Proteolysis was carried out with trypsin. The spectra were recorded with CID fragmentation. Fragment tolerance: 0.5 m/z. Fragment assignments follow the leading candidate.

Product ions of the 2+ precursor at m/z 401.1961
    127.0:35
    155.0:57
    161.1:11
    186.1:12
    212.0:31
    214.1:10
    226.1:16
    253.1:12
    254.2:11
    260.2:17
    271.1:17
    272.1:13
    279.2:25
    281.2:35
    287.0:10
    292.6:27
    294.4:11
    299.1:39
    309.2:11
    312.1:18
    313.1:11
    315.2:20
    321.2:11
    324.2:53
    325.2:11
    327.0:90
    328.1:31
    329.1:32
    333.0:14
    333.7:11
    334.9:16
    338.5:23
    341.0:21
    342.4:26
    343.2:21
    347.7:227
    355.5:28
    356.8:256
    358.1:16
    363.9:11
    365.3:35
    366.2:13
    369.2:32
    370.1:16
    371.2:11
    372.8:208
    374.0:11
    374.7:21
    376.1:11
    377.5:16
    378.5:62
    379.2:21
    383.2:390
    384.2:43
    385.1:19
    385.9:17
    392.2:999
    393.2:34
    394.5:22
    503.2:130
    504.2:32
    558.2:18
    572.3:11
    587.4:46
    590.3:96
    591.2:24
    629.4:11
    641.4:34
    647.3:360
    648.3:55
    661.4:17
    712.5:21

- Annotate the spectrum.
  y5 503.2 | y6 590.3 | y7 647.3 | y7^2 324.2 | y8^2 372.8 | b2 155.0 | b4 299.1 | b7 641.4 | b8^2 356.8 | b4-H2O 281.2 | b8-H2O^2 347.7 | a2 127.0 | prec-H2O^2 392.2 | y5 iso1 504.2 | y6 iso1 591.2 | y7 iso1 648.3

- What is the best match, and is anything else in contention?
  GPGSGREAA
Match confidence: high

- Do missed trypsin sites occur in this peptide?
  The enzyme failed to cut after R6, giving a count of 1.

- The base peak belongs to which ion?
  m/z 392.2 is assigned as prec-H2O^2, that is, the whole peptide after loss of water.

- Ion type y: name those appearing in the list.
  y5, y6, y7 and y8.